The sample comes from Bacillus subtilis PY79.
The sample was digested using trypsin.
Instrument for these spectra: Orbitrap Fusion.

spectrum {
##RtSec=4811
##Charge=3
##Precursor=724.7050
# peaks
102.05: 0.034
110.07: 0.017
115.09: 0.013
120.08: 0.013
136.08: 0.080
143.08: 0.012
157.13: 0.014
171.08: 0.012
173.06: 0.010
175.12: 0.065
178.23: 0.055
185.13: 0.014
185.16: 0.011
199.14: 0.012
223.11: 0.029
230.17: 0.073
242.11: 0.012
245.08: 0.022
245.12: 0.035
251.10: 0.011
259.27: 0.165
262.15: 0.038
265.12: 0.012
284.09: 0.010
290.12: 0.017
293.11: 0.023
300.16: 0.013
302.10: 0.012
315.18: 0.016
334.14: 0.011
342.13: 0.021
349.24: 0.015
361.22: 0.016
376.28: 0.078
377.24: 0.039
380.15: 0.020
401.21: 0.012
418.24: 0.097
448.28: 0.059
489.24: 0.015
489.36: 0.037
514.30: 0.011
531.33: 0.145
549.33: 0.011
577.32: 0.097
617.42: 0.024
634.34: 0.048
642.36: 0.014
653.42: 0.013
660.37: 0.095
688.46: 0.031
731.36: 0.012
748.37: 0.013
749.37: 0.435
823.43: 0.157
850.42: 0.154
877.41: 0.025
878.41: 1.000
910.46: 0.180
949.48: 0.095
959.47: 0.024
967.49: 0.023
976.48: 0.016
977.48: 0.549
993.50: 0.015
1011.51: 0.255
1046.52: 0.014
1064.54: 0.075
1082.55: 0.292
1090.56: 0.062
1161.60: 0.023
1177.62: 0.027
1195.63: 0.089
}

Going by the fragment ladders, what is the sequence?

The 3+ precursor at m/z 724.7050 corresponds to a neutral mass of 2171.093 Da.

y series (read from the C-terminus; start 19.018, water plus a proton):
y1 175.12: +156.10 = R
y2 262.15: +87.03 = S
y3 361.22: +99.07 = V
y4 418.24: +57.02 = G
y5 531.33: +113.09 = L/I
y6 660.37: +129.04 = E
y7 823.43: +163.06 = Y
y8 910.46: +87.03 = S
y9 1011.51: +101.05 = T
y10 1082.55: +71.04 = A
y11 1195.63: +113.08 = L/I
Between the last y ion and the whole peptide (MH+): 976.47 = unidentified residues

b ions, from the N-terminus, starting at a proton (1.007):
b1 377.24: +376.23 = F with the terminal +229.16
b2 448.28: +71.04 = A
b3 577.32: +129.04 = E
b4 634.34: +57.02 = G
b5 749.37: +115.03 = D
b6 878.41: +129.04 = E
b7 977.48: +99.07 = V
b8 1090.56: +113.08 = L/I
b9 1161.60: +71.04 = A

The match is the peptide (tmt)-FAEGDEVIATSYELGVSR. Its calculated mass is 2171.095 Da. Note that the steps do not separate L from I.

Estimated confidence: 99%
Assignments: 878.41 b6 | 977.48 b7 | 749.37 b5 | 1082.55 y10 | 1011.51 y9 | 910.46 y8 | 823.43 y7 | 850.42 a6 | 531.33 y5 | 418.24 y4 | 577.32 b3 | 949.48 a7 | 660.37 y6 | 1195.63 y11 | 136.08 immonium Y | 1064.54 y10-H2O | 230.17 cleaved tag | 175.12 y1 | 1090.56 b8 | 448.28 b2 | 634.34 b4 | 377.24 b1 | 262.15 y2 | 245.12 y2-NH3 | 102.05 immonium E | 223.11 int(SY-CO) | 1177.62 y11-H2O | 959.47 b7-H2O | 293.11 int(YE) | 1161.60 b9 | 245.08 int(DE) | 380.15 int(SYE) | 361.22 y3 | 349.24 a1 | 993.50 y9-H2O | 185.13 int(IA) | 157.13 int(IA-CO) | 642.36 y6-H2O | 300.16 int(ELG) | 120.08 immonium F | 731.36 b5-H2O | 302.10 int(EGD) | 401.21 y4-NH3 | 265.12 int(YE-CO) | 514.30 y5-NH3 | 251.10 int(SY) | 549.33 a3 | 173.06 int(GD) | 284.09 int(EGD-H2O)